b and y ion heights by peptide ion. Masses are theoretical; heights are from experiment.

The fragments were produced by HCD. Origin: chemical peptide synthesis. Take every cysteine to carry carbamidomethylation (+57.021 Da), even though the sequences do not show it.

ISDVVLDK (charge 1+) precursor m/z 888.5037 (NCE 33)
147.113 / 200 "y1+"
201.123 / 80 "b2+"
262.140 / 440 "y2+"
316.150 / 909 "b3+"
375.224 / 819 "y3+"
415.219 / 999 "b4+"
474.292 / 559 "y4+"
514.287 / 539 "b5+"
573.361 / 200 "y5+"
627.371 / 80 "b6+"
688.388 / 100 "y6+"
742.398 / 50 "b7+"
775.420 / 120 "y7+"

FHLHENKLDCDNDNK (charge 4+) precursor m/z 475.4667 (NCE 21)
147.113 / 40 "y1+"
261.156 / 579 "y2+"
268.142 / 110 "b4++"
285.135 / 140 "b2+"
332.664 / 70 "b5++"
376.183 / 50 "y3+"
378.861 / 140 "b9+++"
383.145 / 30 "y6++"
432.205 / 50 "b10+++"
453.733 / 10 "b7++"
470.547 / 230 "b11+++"
490.226 / 130 "y4+"
497.201 / 20 "y8++"
501.216 / 50 "y12+++"
508.561 / 40 "b12+++"
510.275 / 30 "b8++"
535.278 / 40 "b4+"
538.911 / 450 "y13+++"
546.904 / 999 "b13+++"
561.248 / 20 "y9++"
567.788 / 90 "b9++"
584.597 / 490 "y14+++"
584.918 / 490 "b14+++"
605.253 / 60 "y5+"
618.270 / 80 "y10++"
647.803 / 30 "b10++"
682.791 / 100 "y11++"
705.317 / 70 "b11++"
751.320 / 20 "y12++"
762.338 / 40 "b12++"
765.283 / 80 "y6+"
819.852 / 70 "b13++"

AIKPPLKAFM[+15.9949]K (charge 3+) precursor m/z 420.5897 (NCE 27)
147.113 / 60 "y1+"
185.128 / 120 "b2+"
254.168 / 20 "b5++"
294.148 / 30 "y2+"
320.678 / 50 "y5++"
377.220 / 20 "y6++"
410.276 / 60 "b4+"
425.746 / 90 "y7++"
441.217 / 50 "y3+"
474.273 / 999 "y8++"
507.329 / 50 "b5+"
512.254 / 200 "y4+"
538.320 / 839 "y9++"
594.862 / 40 "y10++"
620.413 / 40 "b6+"
640.349 / 90 "y5+"
753.433 / 20 "y6+"
850.486 / 120 "y7+"
947.538 / 90 "y8+"

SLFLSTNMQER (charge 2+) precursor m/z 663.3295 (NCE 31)
175.119 / 80 "y1+"
201.123 / 400 "b2+"
304.162 / 40 "y2+"
348.192 / 360 "b3+"
432.220 / 60 "y3+"
461.276 / 20 "b4+"
563.261 / 80 "y4+"
677.304 / 130 "y5+"
778.351 / 260 "y6+"
865.383 / 999 "y7+"
978.467 / 460 "y8+"
1125.536 / 260 "y9+"

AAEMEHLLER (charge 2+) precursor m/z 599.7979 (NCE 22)
143.081 / 280 "b2+"
175.119 / 320 "y1+"
272.124 / 400 "b3+"
304.162 / 170 "y2+"
403.165 / 100 "b4+"
417.246 / 240 "y3+"
464.239 / 430 "y7++"
528.761 / 999 "y8++"
530.330 / 340 "y4+"
532.207 / 120 "b5+"
564.279 / 350 "y9++"
667.389 / 709 "y5+"
669.266 / 210 "b6+"
782.350 / 220 "b7+"
796.431 / 470 "y6+"
895.434 / 120 "b8+"
927.472 / 400 "y7+"
1024.477 / 200 "b9+"
1056.514 / 150 "y8+"

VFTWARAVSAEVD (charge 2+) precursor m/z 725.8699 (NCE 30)
134.045 / 140 "y1+"
233.113 / 440 "y2+"
247.144 / 260 "b2+"
348.192 / 100 "b3+"
509.777 / 60 "b9++"
609.817 / 50 "b11++"
832.446 / 80 "b7+"
846.432 / 50 "y8+"
917.469 / 60 "y9+"
931.515 / 320 "b8+"
1018.547 / 140 "b9+"
1089.584 / 250 "b10+"
1103.548 / 90 "y10+"
1204.596 / 230 "y11+"
1218.627 / 999 "b11+"

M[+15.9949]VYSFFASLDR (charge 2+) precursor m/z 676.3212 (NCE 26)
175.119 / 80 "y1+"
247.111 / 999 "b2+"
290.146 / 60 "y2+"
403.230 / 60 "y3+"
410.174 / 599 "b3+"
428.222 / 10 "y7++"
490.262 / 210 "y4+"
497.206 / 100 "b4+"
553.269 / 40 "y9++"
561.299 / 280 "y5+"
708.367 / 370 "y6+"
791.343 / 30 "b6+"
855.436 / 240 "y7+"
862.380 / 20 "b7+"
942.468 / 549 "y8+"
1105.531 / 859 "y9+"
1204.600 / 40 "y10+"

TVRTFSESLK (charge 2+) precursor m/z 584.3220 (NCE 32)
147.113 / 999 "y1+"
201.123 / 100 "b2+"
260.197 / 240 "y2+"
347.229 / 300 "y3+"
357.224 / 80 "b3+"
411.211 / 70 "b7++"
454.727 / 50 "b8++"
563.304 / 50 "y5+"
605.341 / 100 "b5+"
692.373 / 110 "b6+"
811.420 / 120 "y7+"
821.415 / 480 "b7+"
908.447 / 729 "b8+"
967.521 / 60 "y8+"
1021.531 / 519 "b9+"